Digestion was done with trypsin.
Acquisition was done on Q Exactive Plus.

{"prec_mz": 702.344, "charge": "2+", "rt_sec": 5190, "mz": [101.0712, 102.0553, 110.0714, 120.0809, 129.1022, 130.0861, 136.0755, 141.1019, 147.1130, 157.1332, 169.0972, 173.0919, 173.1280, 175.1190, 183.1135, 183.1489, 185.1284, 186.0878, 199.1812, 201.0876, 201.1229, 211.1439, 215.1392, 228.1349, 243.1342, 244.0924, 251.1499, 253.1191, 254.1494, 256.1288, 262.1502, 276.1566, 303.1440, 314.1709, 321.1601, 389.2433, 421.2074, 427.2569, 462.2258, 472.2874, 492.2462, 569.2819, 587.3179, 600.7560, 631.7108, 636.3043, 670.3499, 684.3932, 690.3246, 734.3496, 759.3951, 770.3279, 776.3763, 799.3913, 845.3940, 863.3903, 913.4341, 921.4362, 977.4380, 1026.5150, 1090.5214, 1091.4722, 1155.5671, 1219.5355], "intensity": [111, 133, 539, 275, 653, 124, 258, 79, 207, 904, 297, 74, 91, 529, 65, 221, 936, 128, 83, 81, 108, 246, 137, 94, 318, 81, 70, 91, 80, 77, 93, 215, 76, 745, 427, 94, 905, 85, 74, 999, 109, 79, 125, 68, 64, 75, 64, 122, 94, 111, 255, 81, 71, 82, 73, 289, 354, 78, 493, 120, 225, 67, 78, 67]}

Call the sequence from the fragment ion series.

The precursor's neutral mass is 1402.673 Da, given m/z 702.344 and charge 2+.

y ladder as read from the C-terminus, with water plus a proton (19.018) as the base:
y1 175.1190: +156.1012 = R
y2 262.1502: +87.0312 = S
y4 472.2874: +210.1372 = possibly L/I + P
y5 587.3179: +115.0305 = D
y6 734.3496: +147.0317 = M(+15.99)
y7 863.3903: +129.0407 = E
y8 977.4380: +114.0477 = N
y9 1090.5214: +113.0834 = L/I
The gap from the last y ion to the whole peptide (MH+) is 313.16, which corresponds to a gap, left open

For the b series, read from the N-terminus and start from a proton (1.007):
b2 185.1284: +184.1211 = possibly A + L/I
b3 314.1709: +129.0425 = E
b4 427.2569: +113.0860 = L/I
b6 670.3499: +243.0930 = possibly D + Q, or E + N, or G + W

Result: {184.1211}ELNEM(+15.99)D{210.1372}SR, incomplete where a mass is shown. Leu and Ile weigh the same, so both are written L.

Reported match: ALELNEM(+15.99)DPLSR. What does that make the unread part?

The gap of 184.1211 is AL, calculated 184.121.
The gap of 210.1372 is PL, calculated 210.137.
Whole peptide: calculated 1402.676 Da, measured 1402.673.

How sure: secure, 99%
Ions assigned: 102.0553 is immonium E | 157.1332 is a2 | 173.1280 is internal-LS-CO | 175.1190 is y1 | 183.1135 is internal-LS-H2O | 183.1489 is internal-PL-CO | 185.1284 is b2 | 201.1229 is internal-LS | 211.1439 is internal-PL | 215.1392 is internal-LE-CO | 228.1349 is internal-LN | 243.1342 is internal-LE | 244.0924 is internal-NE | 262.1502 is y2 | 314.1709 is b3 | 427.2569 is b4 | 472.2874 is y4 | 587.3179 is y5 | 670.3499 is b6 | 734.3496 is y6 | 799.3913 is y7-CH4SO | 863.3903 is y7 | 913.4341 is y8-CH4SO | 977.4380 is y8 | 1026.5150 is y9-CH4SO | 1090.5214 is y9 | 1155.5671 is y10-CH4SO